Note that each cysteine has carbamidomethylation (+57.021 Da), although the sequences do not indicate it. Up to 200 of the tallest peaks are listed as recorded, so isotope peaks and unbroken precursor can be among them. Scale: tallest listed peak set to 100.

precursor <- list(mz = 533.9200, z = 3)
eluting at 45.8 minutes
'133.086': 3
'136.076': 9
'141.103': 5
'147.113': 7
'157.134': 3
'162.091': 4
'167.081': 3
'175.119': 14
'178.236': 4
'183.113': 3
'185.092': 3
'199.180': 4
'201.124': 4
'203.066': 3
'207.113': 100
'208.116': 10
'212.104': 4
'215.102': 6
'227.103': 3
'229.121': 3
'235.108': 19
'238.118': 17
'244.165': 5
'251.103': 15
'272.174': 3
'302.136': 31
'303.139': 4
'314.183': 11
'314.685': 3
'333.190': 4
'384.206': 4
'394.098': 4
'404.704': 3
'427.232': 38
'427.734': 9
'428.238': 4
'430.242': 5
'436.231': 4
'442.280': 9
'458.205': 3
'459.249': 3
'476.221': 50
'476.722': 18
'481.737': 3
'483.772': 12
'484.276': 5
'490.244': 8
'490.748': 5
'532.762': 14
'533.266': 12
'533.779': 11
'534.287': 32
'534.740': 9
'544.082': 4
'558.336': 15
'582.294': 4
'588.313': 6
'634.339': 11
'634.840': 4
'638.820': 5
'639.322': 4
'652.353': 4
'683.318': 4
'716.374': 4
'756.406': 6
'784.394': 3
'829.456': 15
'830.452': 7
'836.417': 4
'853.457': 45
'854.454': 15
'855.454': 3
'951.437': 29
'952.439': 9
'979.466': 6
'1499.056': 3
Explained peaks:
175.119,y1
333.190,y3
558.336,y5
951.437,y8
476.221,y8++
582.294,y10++
683.318,y12++
235.108,b2
314.183,y6-H3PO4++
756.406,y7-H3PO4
853.457,y8-H3PO4
427.232,y8-H3PO4++
483.772,y9-H3PO4++
634.339,y12-H3PO4++
207.113,a2
203.066,internal-SD
215.102,internal-DV
227.103,internal-PE
302.136,internal-SDV
394.098,internal-PES(ph)
208.116,a2 13C
303.139,internal-SDV 13C
314.685,y6-H3PO4++ 13C
427.734,y8-H3PO4++ 13C
428.238,y8-H3PO4++ 13C2
476.722,y8++ 13C
484.276,y9-H3PO4++ 13C
634.840,y12-H3PO4++ 13C
854.454,y8-H3PO4 13C
855.454,y8-H3PO4 13C2
952.439,y8 13C
Top hit: SFSDVLPES(ph)PKSAR (0.99)
Elemental formula: C66H107N18O26P
Calculated mass: 1598.7342 Da
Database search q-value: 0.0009
Source protein: GTPase-activating Rap/Ran-GAP domain-like protein 3 (Garnl3, Q3V0G7)
Protein's organism: Mus musculus
Precursor neutral mass: 1598.738 Da

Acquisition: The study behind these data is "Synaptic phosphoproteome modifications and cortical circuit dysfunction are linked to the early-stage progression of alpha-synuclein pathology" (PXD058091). In terms of species, the sample is from Mus musculus. Recorded for this sample: strain: C57; material: sensorimotor cortex homogenate; treatment: alpha-synuclein preformed fibrils; time: 3 months post-injection; extract: phosphopeptide enrichment (PolyMAC). Proteolysis was carried out with trypsin. For these measurements the instrument was Orbitrap Fusion Lumos and fragmentation was done by HCD.